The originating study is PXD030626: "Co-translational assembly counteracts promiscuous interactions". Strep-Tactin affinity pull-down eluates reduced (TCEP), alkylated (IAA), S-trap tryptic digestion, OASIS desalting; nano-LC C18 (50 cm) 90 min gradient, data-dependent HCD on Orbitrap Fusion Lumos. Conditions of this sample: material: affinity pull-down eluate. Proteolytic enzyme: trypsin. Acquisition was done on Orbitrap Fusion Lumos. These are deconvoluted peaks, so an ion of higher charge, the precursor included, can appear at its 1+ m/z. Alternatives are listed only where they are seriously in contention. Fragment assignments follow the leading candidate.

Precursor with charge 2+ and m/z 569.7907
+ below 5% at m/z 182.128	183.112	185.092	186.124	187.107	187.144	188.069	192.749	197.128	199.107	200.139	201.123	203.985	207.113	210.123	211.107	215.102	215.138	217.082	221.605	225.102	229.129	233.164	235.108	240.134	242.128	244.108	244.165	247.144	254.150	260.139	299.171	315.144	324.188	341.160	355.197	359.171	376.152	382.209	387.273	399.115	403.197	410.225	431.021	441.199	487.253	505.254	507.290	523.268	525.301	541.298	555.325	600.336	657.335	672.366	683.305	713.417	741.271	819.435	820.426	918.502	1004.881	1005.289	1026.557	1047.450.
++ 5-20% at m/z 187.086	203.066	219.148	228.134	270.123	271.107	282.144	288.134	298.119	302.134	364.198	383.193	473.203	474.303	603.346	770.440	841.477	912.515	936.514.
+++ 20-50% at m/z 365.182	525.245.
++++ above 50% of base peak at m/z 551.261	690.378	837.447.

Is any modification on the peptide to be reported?
No, none.

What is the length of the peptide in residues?
Residues: 10.

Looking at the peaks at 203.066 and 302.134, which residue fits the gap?
The observed gap, 99.068, agrees with the residue mass of valine (V), 99.068.

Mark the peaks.
y3 (387.273), y4 (474.303), y5 (603.346), y6 (690.378), y7 (837.447), y8 (936.514), b2 (203.066), b3 (302.134), y6-H2O (672.366), y7-H2O (819.435), y7-NH3 (820.426), y7-H2O²⁺ (410.225), y8-H2O (918.502), internal-SI-H2O (183.112), internal-DV-CO (187.107), internal-SI (201.123), internal-FS-CO (207.113), internal-DV (215.102), internal-SE (217.082), internal-VF-CO (219.148), internal-FS (235.108), internal-VF (247.144)

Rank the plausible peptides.
SDVFSESIVR
Assignment confidence: 99%